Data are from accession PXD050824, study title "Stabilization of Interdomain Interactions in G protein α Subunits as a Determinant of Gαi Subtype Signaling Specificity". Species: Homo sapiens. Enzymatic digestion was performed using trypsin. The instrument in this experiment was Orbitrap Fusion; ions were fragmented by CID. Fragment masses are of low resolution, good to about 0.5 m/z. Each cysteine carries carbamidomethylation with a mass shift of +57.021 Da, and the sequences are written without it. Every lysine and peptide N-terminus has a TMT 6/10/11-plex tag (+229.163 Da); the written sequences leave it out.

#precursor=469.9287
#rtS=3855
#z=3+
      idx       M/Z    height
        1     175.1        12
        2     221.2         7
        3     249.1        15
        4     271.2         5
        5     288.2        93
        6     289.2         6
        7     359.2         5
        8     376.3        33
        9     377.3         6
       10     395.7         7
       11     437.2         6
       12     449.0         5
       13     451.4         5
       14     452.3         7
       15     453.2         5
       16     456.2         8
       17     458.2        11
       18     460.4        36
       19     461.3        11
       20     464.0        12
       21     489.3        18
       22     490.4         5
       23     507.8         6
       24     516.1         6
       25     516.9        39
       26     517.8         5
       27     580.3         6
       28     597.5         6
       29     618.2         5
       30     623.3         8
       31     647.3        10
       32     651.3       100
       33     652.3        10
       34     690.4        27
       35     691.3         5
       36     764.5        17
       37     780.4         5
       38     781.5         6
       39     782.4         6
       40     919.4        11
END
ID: EESQSEIK - 0.98
Mods: only the fixed ones; Chemical formula: C54[13C]8H104N12[15N]2O22; Explained intensity: 46%; Bonds covered: 4 of 7; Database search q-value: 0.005; Species: Homo sapiens; Stretches of unproven order: E1-S3, Q4-S5
Interpreted peaks: 376.3 = y1, 489.3 = y2, 618.2 = y3, 288.2 = b3++, 395.7 = b5++, 919.4 = b6, 460.4 = b6++, 516.9 = b7++, 451.4 = b6-H2O++, 507.8 = b7-H2O++, 464.0 = prec-H2O+++, 377.3 = y1 13C, 490.4 = y2 13C